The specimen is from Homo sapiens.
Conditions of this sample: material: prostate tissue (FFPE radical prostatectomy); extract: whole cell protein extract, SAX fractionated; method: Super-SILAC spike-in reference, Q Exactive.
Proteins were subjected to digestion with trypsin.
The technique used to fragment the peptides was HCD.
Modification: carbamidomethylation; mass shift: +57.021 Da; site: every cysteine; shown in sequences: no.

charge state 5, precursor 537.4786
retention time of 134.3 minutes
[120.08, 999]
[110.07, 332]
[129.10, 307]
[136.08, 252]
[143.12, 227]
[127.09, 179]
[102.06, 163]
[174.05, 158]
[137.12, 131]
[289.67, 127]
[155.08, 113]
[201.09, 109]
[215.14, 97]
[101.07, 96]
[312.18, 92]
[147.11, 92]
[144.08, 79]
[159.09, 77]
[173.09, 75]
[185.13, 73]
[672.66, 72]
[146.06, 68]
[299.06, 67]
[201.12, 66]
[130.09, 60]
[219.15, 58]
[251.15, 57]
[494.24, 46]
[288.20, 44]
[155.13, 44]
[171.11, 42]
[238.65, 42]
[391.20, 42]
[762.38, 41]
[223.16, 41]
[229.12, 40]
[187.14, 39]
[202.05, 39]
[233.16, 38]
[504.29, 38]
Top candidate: FKDIFQEIYDKQYKSQFEAQK
Confidence: 0.60
Other candidates: none in contention
Marked peaks: imm(Q) at 101.07, imm(E) at 102.06, imm(F) at 120.08, y_1-H2O at 129.10, y_1-NH3 at 130.09, imm(Y) at 136.08, y_1 at 147.11, b_3 at 391.20, b_4 at 504.29, b_6-NH3 at 762.38